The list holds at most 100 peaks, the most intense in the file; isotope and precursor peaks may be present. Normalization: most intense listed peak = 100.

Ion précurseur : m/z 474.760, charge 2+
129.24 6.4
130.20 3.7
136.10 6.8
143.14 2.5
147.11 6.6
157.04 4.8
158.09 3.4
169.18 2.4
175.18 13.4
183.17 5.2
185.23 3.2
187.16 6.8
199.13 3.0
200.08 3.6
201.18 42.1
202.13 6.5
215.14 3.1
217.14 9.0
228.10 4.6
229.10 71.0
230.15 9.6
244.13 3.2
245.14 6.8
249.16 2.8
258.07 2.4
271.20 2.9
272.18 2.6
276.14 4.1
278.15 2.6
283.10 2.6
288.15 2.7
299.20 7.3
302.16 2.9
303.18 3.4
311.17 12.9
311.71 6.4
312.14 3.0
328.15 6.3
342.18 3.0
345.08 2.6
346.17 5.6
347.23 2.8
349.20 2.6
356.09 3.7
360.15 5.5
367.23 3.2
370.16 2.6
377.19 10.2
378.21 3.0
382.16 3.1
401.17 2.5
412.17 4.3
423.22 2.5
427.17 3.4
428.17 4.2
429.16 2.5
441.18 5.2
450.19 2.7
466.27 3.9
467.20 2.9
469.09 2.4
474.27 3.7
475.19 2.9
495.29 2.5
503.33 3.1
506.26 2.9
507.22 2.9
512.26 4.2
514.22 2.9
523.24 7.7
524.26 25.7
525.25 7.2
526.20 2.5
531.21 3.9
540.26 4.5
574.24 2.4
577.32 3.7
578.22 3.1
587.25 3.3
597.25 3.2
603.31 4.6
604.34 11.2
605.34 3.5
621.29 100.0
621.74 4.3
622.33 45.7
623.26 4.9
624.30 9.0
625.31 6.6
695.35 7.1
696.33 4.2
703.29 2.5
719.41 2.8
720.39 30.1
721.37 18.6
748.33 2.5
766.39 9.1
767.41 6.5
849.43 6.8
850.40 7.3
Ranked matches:
1. VEVPFTTR	99%
PTMs: none; Formula: C43H69N11O13; Calculated monoisotopic mass: 947.5076 Da; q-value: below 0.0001; From protein: Uncharacterized protein (Tery_0545, Q118S9); Protein's organism: Trichodesmium erythraeum; Precursor neutral mass: 947.505 Da
Fragment annotation:
- 175.18: y1
- 276.14: y2
- 377.19: y3
- 524.26: y4
- 621.29: y5
- 720.39: y6
- 849.43: y7
- 229.10: b2
- 328.15: b3
- 506.26: y4-H2O
- 603.31: y5-H2O
- 604.34: y5-NH3
- 201.18: a2
- 311.17: y5^2 or b3-NH3
- 378.21: y3 iso1
- 525.25: y4 iso1
- 605.34: y5-NH3 iso1

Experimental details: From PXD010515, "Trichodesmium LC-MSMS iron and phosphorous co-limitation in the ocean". The biological material was derived from Trichodesmium erythraeum IMS101. For digestion, trypsin was used. Mass spectrometer: Orbitrap Fusion. MS2 resolution: low (0.5 m/z tolerance).